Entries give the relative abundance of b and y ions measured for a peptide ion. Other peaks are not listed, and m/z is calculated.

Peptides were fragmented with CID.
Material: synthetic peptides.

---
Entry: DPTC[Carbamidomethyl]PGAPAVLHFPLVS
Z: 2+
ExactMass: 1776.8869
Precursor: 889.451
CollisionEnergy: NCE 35
peak_list:
- x: 314.135
  height: 30
  annotation: "b3"
- x: 415.255
  height: 60
  annotation: "y4"
- x: 456.271
  height: 120
  annotation: "y8^2"
- x: 474.165
  height: 180
  annotation: "b4"
- x: 562.324
  height: 50
  annotation: "y5"
- x: 571.218
  height: 10
  annotation: "b5"
- x: 608.793
  height: 20
  annotation: "b12^2"
- x: 628.240
  height: 20
  annotation: "b6"
- x: 652.872
  height: 110
  annotation: "y13^2"
- x: 682.327
  height: 40
  annotation: "b13^2"
- x: 699.277
  height: 410
  annotation: "b7"
- x: 730.853
  height: 30
  annotation: "b14^2"
- x: 732.887
  height: 180
  annotation: "y14^2"
- x: 783.411
  height: 50
  annotation: "y15^2"
- x: 787.395
  height: 190
  annotation: "b15^2"
- x: 812.466
  height: 70
  annotation: "y7"
- x: 831.937
  height: 70
  annotation: "y16^2"
- x: 836.929
  height: 819
  annotation: "b16^2"
- x: 867.367
  height: 30
  annotation: "b9"
- x: 911.535
  height: 30
  annotation: "y8"
- x: 966.435
  height: 60
  annotation: "b10"
- x: 1079.625
  height: 749
  annotation: "y10"
- x: 1150.662
  height: 60
  annotation: "y11"
- x: 1207.683
  height: 70
  annotation: "y12"
- x: 1216.578
  height: 60
  annotation: "b12"
- x: 1304.736
  height: 999
  annotation: "y13"
- x: 1363.646
  height: 140
  annotation: "b13"
- x: 1464.767
  height: 40
  annotation: "y14"
- x: 1565.814
  height: 10
  annotation: "y15"

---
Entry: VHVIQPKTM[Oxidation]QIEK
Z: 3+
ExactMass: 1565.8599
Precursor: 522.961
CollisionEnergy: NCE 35
peak_list:
- x: 237.135
  height: 200
  annotation: "b2"
- x: 336.203
  height: 90
  annotation: "b3"
- x: 337.703
  height: 20
  annotation: "b6^2"
- x: 449.287
  height: 20
  annotation: "b4"
- x: 495.768
  height: 50
  annotation: "y8^2"
- x: 517.298
  height: 60
  annotation: "y4"
- x: 559.797
  height: 20
  annotation: "y9^2"
- x: 577.346
  height: 40
  annotation: "b5"
- x: 589.821
  height: 20
  annotation: "b10^2"
- x: 616.339
  height: 220
  annotation: "y10^2"
- x: 646.363
  height: 10
  annotation: "b11^2"
- x: 665.874
  height: 999
  annotation: "y11^2"
- x: 710.884
  height: 20
  annotation: "b12^2"
- x: 734.403
  height: 30
  annotation: "y12^2"
- x: 765.381
  height: 30
  annotation: "y6"
- x: 990.529
  height: 50
  annotation: "y8"

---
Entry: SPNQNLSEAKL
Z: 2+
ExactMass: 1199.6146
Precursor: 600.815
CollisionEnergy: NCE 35
peak_list:
- x: 185.092
  height: 15
  annotation: "b2"
- x: 260.197
  height: 154
  annotation: "y2"
- x: 299.135
  height: 15
  annotation: "b3"
- x: 330.700
  height: 999
  annotation: "y6^2"
- x: 331.234
  height: 353
  annotation: "y3"
- x: 427.194
  height: 277
  annotation: "b4"
- x: 460.277
  height: 77
  annotation: "y4"
- x: 508.772
  height: 215
  annotation: "y9^2"
- x: 535.267
  height: 845
  annotation: "b10^2"
- x: 541.237
  height: 61
  annotation: "b5"
- x: 547.309
  height: 323
  annotation: "y5"
- x: 557.299
  height: 277
  annotation: "y10^2"
- x: 654.321
  height: 123
  annotation: "b6"
- x: 660.393
  height: 108
  annotation: "y6"
- x: 741.353
  height: 46
  annotation: "b7"
- x: 774.436
  height: 230
  annotation: "y7"
- x: 870.395
  height: 154
  annotation: "b8"
- x: 902.494
  height: 123
  annotation: "y8"
- x: 941.432
  height: 261
  annotation: "b9"
- x: 1016.537
  height: 138
  annotation: "y9"
- x: 1069.527
  height: 61
  annotation: "b10"

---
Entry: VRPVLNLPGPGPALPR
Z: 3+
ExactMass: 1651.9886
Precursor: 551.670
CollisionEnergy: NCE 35
peak_list:
- x: 256.177
  height: 20
  annotation: "b2"
- x: 272.172
  height: 120
  annotation: "y2"
- x: 277.176
  height: 40
  annotation: "y5^2"
- x: 340.216
  height: 40
  annotation: "b6^2"
- x: 354.214
  height: 200
  annotation: "y7^2"
- x: 382.724
  height: 130
  annotation: "y8^2"
- x: 385.256
  height: 30
  annotation: "y3"
- x: 396.758
  height: 380
  annotation: "b7^2"
- x: 431.251
  height: 999
  annotation: "y9^2"
- x: 445.285
  height: 120
  annotation: "b8^2"
- x: 452.298
  height: 20
  annotation: "b4"
- x: 456.293
  height: 50
  annotation: "y4"
- x: 473.795
  height: 110
  annotation: "b9^2"
- x: 487.793
  height: 70
  annotation: "y10^2"
- x: 522.322
  height: 30
  annotation: "b10^2"
- x: 553.346
  height: 10
  annotation: "y5"
- x: 565.382
  height: 10
  annotation: "b5"
- x: 599.359
  height: 20
  annotation: "b12^2"
- x: 601.356
  height: 10
  annotation: "y12^2"
- x: 610.367
  height: 20
  annotation: "y6"
- x: 679.425
  height: 210
  annotation: "b6"
- x: 691.419
  height: 170
  annotation: "b14^2"
- x: 699.417
  height: 80
  annotation: "y14^2"
- x: 707.420
  height: 190
  annotation: "y7"
- x: 764.441
  height: 90
  annotation: "y8"
- x: 792.509
  height: 739
  annotation: "b7"
- x: 861.494
  height: 380
  annotation: "y9"
- x: 889.562
  height: 40
  annotation: "b8"
- x: 946.583
  height: 70
  annotation: "b9"

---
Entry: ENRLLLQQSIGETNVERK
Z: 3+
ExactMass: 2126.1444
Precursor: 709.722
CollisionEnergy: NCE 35
peak_list:
- x: 244.093
  height: 35
  annotation: "b2"
- x: 257.143
  height: 24
  annotation: "b4^2"
- x: 303.214
  height: 118
  annotation: "y2"
- x: 370.227
  height: 47
  annotation: "b6^2"
- x: 373.711
  height: 47
  annotation: "y6^2"
- x: 400.194
  height: 59
  annotation: "b3"
- x: 432.257
  height: 118
  annotation: "y3"
- x: 434.256
  height: 71
  annotation: "b7^2"
- x: 438.233
  height: 47
  annotation: "y7^2"
- x: 466.743
  height: 176
  annotation: "y8^2"
- x: 498.285
  height: 118
  annotation: "b8^2"
- x: 513.278
  height: 94
  annotation: "b4"
- x: 523.285
  height: 94
  annotation: "y9^2"
- x: 531.325
  height: 82
  annotation: "y4"
- x: 541.801
  height: 94
  annotation: "b9^2"
- x: 566.801
  height: 106
  annotation: "y10^2"
- x: 598.343
  height: 59
  annotation: "b10^2"
- x: 626.362
  height: 247
  annotation: "b5"
- x: 630.831
  height: 106
  annotation: "y11^2"
- x: 645.368
  height: 306
  annotation: "y5"
- x: 691.375
  height: 917
  annotation: "b12^2"
- x: 694.860
  height: 223
  annotation: "y12^2"
- x: 739.446
  height: 235
  annotation: "b6"
- x: 741.899
  height: 47
  annotation: "b13^2"
- x: 746.416
  height: 247
  annotation: "y6"
- x: 751.402
  height: 82
  annotation: "y13^2"
- x: 798.921
  height: 24
  annotation: "b14^2"
- x: 807.944
  height: 47
  annotation: "y14^2"
- x: 848.455
  height: 59
  annotation: "b15^2"
- x: 864.486
  height: 35
  annotation: "y15^2"
- x: 867.505
  height: 259
  annotation: "b7"
- x: 875.458
  height: 165
  annotation: "y7"
- x: 912.976
  height: 94
  annotation: "b16^2"
- x: 932.480
  height: 999
  annotation: "y8"
- x: 942.537
  height: 71
  annotation: "y16^2"
- x: 991.027
  height: 141
  annotation: "b17^2"
- x: 995.563
  height: 141
  annotation: "b8"
- x: 999.558
  height: 106
  annotation: "y17^2"
- x: 1045.564
  height: 165
  annotation: "y9"
- x: 1082.595
  height: 118
  annotation: "b9"
- x: 1132.596
  height: 165
  annotation: "y10"
- x: 1195.679
  height: 59
  annotation: "b10"
- x: 1252.701
  height: 35
  annotation: "b11"
- x: 1260.654
  height: 47
  annotation: "y11"
- x: 1381.743
  height: 24
  annotation: "b12"

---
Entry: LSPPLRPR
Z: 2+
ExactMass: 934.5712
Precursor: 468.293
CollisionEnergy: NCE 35
peak_list:
- x: 175.119
  height: 20
  annotation: "y1"
- x: 272.172
  height: 30
  annotation: "y2"
- x: 319.708
  height: 50
  annotation: "y5^2"
- x: 368.235
  height: 999
  annotation: "y6^2"
- x: 411.751
  height: 130
  annotation: "y7^2"
- x: 638.410
  height: 70
  annotation: "y5"
- x: 664.414
  height: 20
  annotation: "b6"
- x: 735.462
  height: 40
  annotation: "y6"

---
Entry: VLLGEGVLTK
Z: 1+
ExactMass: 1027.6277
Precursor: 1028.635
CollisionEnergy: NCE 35
peak_list:
- x: 326.244
  height: 40
  annotation: "b3"
- x: 361.245
  height: 230
  annotation: "y3"
- x: 383.265
  height: 130
  annotation: "b4"
- x: 460.313
  height: 130
  annotation: "y4"
- x: 512.308
  height: 220
  annotation: "b5"
- x: 517.334
  height: 999
  annotation: "y5"
- x: 569.329
  height: 360
  annotation: "b6"
- x: 646.377
  height: 679
  annotation: "y6"
- x: 668.398
  height: 949
  annotation: "b7"
- x: 781.482
  height: 509
  annotation: "b8"
- x: 882.529
  height: 480
  annotation: "b9"

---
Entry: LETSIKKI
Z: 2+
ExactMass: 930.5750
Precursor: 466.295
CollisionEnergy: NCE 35
peak_list:
- x: 243.134
  height: 490
  annotation: "b2"
- x: 260.197
  height: 140
  annotation: "y2"
- x: 336.700
  height: 30
  annotation: "b6^2"
- x: 344.182
  height: 80
  annotation: "b3"
- x: 345.231
  height: 320
  annotation: "y6^2"
- x: 388.292
  height: 100
  annotation: "y3"
- x: 400.747
  height: 290
  annotation: "b7^2"
- x: 409.753
  height: 549
  annotation: "y7^2"
- x: 431.214
  height: 60
  annotation: "b4"
- x: 501.376
  height: 60
  annotation: "y4"
- x: 544.298
  height: 60
  annotation: "b5"
- x: 588.408
  height: 180
  annotation: "y5"
- x: 672.393
  height: 60
  annotation: "b6"
- x: 689.456
  height: 999
  annotation: "y6"
- x: 800.488
  height: 180
  annotation: "b7"
- x: 818.498
  height: 270
  annotation: "y7"

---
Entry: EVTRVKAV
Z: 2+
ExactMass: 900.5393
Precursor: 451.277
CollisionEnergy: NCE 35
peak_list:
- x: 189.123
  height: 473
  annotation: "y2"
- x: 229.118
  height: 53
  annotation: "b2"
- x: 317.218
  height: 105
  annotation: "y3"
- x: 337.221
  height: 105
  annotation: "y6^2"
- x: 357.219
  height: 53
  annotation: "b6^2"
- x: 386.756
  height: 158
  annotation: "y7^2"
- x: 392.737
  height: 999
  annotation: "b7^2"
- x: 416.287
  height: 53
  annotation: "y4"
- x: 486.267
  height: 53
  annotation: "b4"
- x: 572.388
  height: 53
  annotation: "y5"
- x: 585.336
  height: 158
  annotation: "b5"
- x: 673.436
  height: 421
  annotation: "y6"
- x: 713.430
  height: 631
  annotation: "b6"
- x: 784.468
  height: 53
  annotation: "b7"

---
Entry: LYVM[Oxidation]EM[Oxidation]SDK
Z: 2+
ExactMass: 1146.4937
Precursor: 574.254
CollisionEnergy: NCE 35
peak_list:
- x: 248.607
  height: 390
  annotation: "y4^2"
- x: 262.140
  height: 20
  annotation: "y2"
- x: 277.155
  height: 350
  annotation: "b2"
- x: 313.129
  height: 30
  annotation: "y5^2"
- x: 349.172
  height: 60
  annotation: "y3"
- x: 376.223
  height: 100
  annotation: "b3"
- x: 386.646
  height: 20
  annotation: "y6^2"
- x: 436.180
  height: 300
  annotation: "y7^2"
- x: 496.207
  height: 140
  annotation: "y4"
- x: 517.712
  height: 280
  annotation: "y8^2"
- x: 523.258
  height: 90
  annotation: "b4"
- x: 625.250
  height: 160
  annotation: "y5"
- x: 652.301
  height: 60
  annotation: "b5"
- x: 772.285
  height: 410
  annotation: "y6"
- x: 799.336
  height: 50
  annotation: "b6"
- x: 871.354
  height: 999
  annotation: "y7"
- x: 886.369
  height: 20
  annotation: "b7"
- x: 1001.395
  height: 90
  annotation: "b8"
- x: 1034.417
  height: 80
  annotation: "y8"

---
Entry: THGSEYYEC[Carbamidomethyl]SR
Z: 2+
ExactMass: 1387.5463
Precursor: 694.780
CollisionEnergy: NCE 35
peak_list:
- x: 239.114
  height: 220
  annotation: "b2"
- x: 296.135
  height: 40
  annotation: "b3"
- x: 383.167
  height: 20
  annotation: "b4"
- x: 422.182
  height: 70
  annotation: "y3"
- x: 512.210
  height: 60
  annotation: "b5"
- x: 551.224
  height: 80
  annotation: "y4"
- x: 644.257
  height: 310
  annotation: "y10^2"
- x: 675.273
  height: 70
  annotation: "b6"
- x: 714.288
  height: 120
  annotation: "y5"
- x: 838.337
  height: 50
  annotation: "b7"
- x: 877.351
  height: 170
  annotation: "y6"
- x: 967.379
  height: 50
  annotation: "b8"
- x: 1006.393
  height: 70
  annotation: "y7"
- x: 1093.426
  height: 140
  annotation: "y8"
- x: 1127.410
  height: 10
  annotation: "b9"
- x: 1150.447
  height: 999
  annotation: "y9"

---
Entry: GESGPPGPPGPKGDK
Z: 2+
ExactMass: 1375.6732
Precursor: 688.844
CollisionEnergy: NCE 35
peak_list:
- x: 262.140
  height: 20
  annotation: "y2"
- x: 319.161
  height: 70
  annotation: "y3"
- x: 331.125
  height: 10
  annotation: "b4"
- x: 426.732
  height: 10
  annotation: "y9^2"
- x: 428.178
  height: 20
  annotation: "b5"
- x: 475.259
  height: 30
  annotation: "y10^2"
- x: 523.785
  height: 709
  annotation: "y11^2"
- x: 525.230
  height: 50
  annotation: "b6"
- x: 544.309
  height: 50
  annotation: "y5"
- x: 552.296
  height: 340
  annotation: "y12^2"
- x: 558.278
  height: 10
  annotation: "b13^2"
- x: 582.252
  height: 90
  annotation: "b7"
- x: 595.812
  height: 999
  annotation: "y13^2"
- x: 601.330
  height: 50
  annotation: "y6"
- x: 615.791
  height: 40
  annotation: "b14^2"
- x: 660.333
  height: 40
  annotation: "y14^2"
- x: 679.305
  height: 310
  annotation: "b8"
- x: 698.383
  height: 60
  annotation: "y7"
- x: 776.357
  height: 10
  annotation: "b9"
- x: 795.436
  height: 260
  annotation: "y8"
- x: 833.379
  height: 30
  annotation: "b10"
- x: 852.457
  height: 120
  annotation: "y9"
- x: 930.432
  height: 10
  annotation: "b11"
- x: 949.510
  height: 270
  annotation: "y10"
- x: 1046.563
  height: 110
  annotation: "y11"
- x: 1058.526
  height: 110
  annotation: "b12"
- x: 1103.584
  height: 40
  annotation: "y12"
- x: 1115.548
  height: 30
  annotation: "b13"
- x: 1190.616
  height: 30
  annotation: "y13"
- x: 1230.575
  height: 150
  annotation: "b14"

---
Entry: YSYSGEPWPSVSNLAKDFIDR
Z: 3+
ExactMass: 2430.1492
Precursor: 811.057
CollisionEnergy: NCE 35
peak_list:
- x: 251.103
  height: 10
  annotation: "b2"
- x: 489.274
  height: 10
  annotation: "y8^2"
- x: 501.198
  height: 20
  annotation: "b4"
- x: 589.812
  height: 20
  annotation: "y10^2"
- x: 665.325
  height: 20
  annotation: "y5"
- x: 682.862
  height: 10
  annotation: "y12^2"
- x: 687.262
  height: 60
  annotation: "b6"
- x: 731.388
  height: 110
  annotation: "y13^2"
- x: 784.315
  height: 20
  annotation: "b7"
- x: 793.420
  height: 80
  annotation: "y6"
- x: 824.428
  height: 20
  annotation: "y14^2"
- x: 872.954
  height: 999
  annotation: "y15^2"
- x: 937.476
  height: 70
  annotation: "y16^2"
- x: 941.436
  height: 10
  annotation: "b17^2"
- x: 965.987
  height: 310
  annotation: "y17^2"
- x: 970.394
  height: 20
  annotation: "b8"
- x: 1009.503
  height: 290
  annotation: "y18^2"
- x: 1091.584
  height: 250
  annotation: "y9"
- x: 1134.550
  height: 50
  annotation: "y20^2"

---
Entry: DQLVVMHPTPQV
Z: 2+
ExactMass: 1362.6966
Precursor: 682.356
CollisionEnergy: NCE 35
peak_list:
- x: 244.093
  height: 250
  annotation: "b2"
- x: 246.145
  height: 20
  annotation: "y2"
- x: 339.682
  height: 20
  annotation: "y6^2"
- x: 343.198
  height: 470
  annotation: "y3"
- x: 357.177
  height: 390
  annotation: "b3"
- x: 444.245
  height: 60
  annotation: "y4"
- x: 456.245
  height: 420
  annotation: "b4"
- x: 460.737
  height: 10
  annotation: "b8^2"
- x: 504.271
  height: 10
  annotation: "y9^2"
- x: 511.260
  height: 10
  annotation: "b9^2"
- x: 541.298
  height: 160
  annotation: "y5"
- x: 555.314
  height: 210
  annotation: "b5"
- x: 559.787
  height: 20
  annotation: "b10^2"
- x: 560.813
  height: 40
  annotation: "y10^2"
- x: 623.816
  height: 509
  annotation: "b11^2"
- x: 624.842
  height: 330
  annotation: "y11^2"
- x: 686.354
  height: 10
  annotation: "b6"
- x: 809.397
  height: 390
  annotation: "y7"
- x: 823.413
  height: 180
  annotation: "b7"
- x: 908.466
  height: 999
  annotation: "y8"
- x: 920.466
  height: 10
  annotation: "b8"
- x: 1007.534
  height: 370
  annotation: "y9"
- x: 1021.514
  height: 839
  annotation: "b9"
- x: 1118.566
  height: 20
  annotation: "b10"
- x: 1120.618
  height: 180
  annotation: "y10"
- x: 1246.625
  height: 10
  annotation: "b11"